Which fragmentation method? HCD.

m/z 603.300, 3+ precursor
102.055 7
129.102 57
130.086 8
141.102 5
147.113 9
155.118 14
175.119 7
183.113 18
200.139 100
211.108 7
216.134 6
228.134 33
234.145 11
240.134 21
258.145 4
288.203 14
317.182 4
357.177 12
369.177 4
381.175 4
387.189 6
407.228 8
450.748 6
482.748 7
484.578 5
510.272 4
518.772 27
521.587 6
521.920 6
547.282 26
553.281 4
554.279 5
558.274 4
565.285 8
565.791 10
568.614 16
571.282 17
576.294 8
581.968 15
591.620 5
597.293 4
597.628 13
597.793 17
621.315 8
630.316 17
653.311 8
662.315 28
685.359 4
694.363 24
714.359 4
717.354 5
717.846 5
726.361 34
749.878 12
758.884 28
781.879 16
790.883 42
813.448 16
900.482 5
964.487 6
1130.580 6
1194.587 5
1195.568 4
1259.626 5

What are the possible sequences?
NLEKETEGLRQEM[+15.9949]SK (0.99)

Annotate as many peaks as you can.
E immonium at 102.055, y1-H2O at 129.102, y1-NH3 at 130.086, y1 at 147.113, a2 at 200.139, b2-NH3 at 211.108, y2-H2O at 216.134, b2 at 228.134, y2 at 234.145, int EK-H2O at 240.134, int EK at 258.145, y3-CH4SO at 317.182, b3 at 357.177, int EKE-H2O at 369.177, int EKE at 387.189, y8-CH4SO++ at 450.748, y8++ at 482.748, y12+++ at 484.578, y14+++ at 565.285, y10-CH4SO++ at 565.791, prec-CH4SO+++ at 581.968, prec-H2O+++ at 597.293, prec-NH3+++ at 597.628, y10++ at 597.793, y11-CH4SO++ at 630.316, y11-H2O++ at 653.311, y11++ at 662.315, y12-CH4SO++ at 694.363, b12++ at 714.359, y12-H2O++ at 717.354, y12-NH3++ at 717.846, y12++ at 726.361, y13-CH4SO++ at 758.884, y13-H2O++ at 781.879, y13++ at 790.883, y8 at 964.487, y10-CH4SO at 1130.580, y10 at 1194.587, y11-CH4SO at 1259.626